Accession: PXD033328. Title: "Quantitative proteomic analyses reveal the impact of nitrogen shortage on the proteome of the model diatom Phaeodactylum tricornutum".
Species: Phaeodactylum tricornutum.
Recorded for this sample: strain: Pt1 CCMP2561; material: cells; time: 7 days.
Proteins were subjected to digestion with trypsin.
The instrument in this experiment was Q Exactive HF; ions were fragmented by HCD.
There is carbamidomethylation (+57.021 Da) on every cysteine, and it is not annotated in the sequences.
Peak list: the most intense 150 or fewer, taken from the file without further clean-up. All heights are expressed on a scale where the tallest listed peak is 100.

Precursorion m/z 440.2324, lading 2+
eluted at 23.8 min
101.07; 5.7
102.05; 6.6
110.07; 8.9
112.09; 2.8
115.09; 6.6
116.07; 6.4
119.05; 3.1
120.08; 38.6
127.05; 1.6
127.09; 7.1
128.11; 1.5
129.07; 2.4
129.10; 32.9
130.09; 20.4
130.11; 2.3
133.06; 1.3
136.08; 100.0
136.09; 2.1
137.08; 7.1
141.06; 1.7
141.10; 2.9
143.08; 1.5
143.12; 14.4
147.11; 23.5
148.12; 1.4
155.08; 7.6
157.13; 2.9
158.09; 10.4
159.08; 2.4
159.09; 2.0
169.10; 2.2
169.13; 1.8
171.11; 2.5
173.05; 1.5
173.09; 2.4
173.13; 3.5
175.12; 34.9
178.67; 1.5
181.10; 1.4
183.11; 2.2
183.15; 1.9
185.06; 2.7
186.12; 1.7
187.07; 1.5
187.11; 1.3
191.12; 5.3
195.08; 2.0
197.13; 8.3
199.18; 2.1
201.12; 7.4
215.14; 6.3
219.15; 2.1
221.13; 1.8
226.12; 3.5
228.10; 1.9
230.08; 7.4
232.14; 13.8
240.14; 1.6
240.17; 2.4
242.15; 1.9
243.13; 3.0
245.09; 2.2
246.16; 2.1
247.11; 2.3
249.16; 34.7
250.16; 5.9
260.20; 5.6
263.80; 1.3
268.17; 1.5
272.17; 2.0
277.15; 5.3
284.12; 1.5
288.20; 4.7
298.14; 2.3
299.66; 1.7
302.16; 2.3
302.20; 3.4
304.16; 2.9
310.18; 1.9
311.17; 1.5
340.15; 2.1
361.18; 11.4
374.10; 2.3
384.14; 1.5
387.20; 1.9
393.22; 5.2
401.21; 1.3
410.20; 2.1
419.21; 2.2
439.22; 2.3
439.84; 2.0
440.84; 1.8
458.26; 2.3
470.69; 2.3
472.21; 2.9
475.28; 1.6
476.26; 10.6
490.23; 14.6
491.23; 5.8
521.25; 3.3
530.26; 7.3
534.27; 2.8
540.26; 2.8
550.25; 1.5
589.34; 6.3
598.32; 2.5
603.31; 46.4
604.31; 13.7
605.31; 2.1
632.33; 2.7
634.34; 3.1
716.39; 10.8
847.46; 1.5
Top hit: YLIEEGR (confidence 0.99)
Calculated monoisotopic mass: 878.4498 Da; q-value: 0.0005; Protein's organism: Phaeodactylum tricornutum
Ions assigned: immonium E = 102.05, immonium R-NH3 = 112.09, immonium Y = 136.08, immonium Y isotope = 137.08, y1-NH3 = 158.09, internal EG-CO = 159.08, y1 = 175.12, internal EG = 187.07, internal IE-CO = 215.14, y2 = 232.14, internal IE = 243.13, a2 = 249.16, a2 isotope = 250.16, b2 = 277.15, y3 = 361.18, y4-H2O = 472.21, y4 = 490.23, y4 isotope = 491.23, y5 = 603.31, y5 isotope = 604.31, y5 2nd isotope = 605.31, y6 = 716.39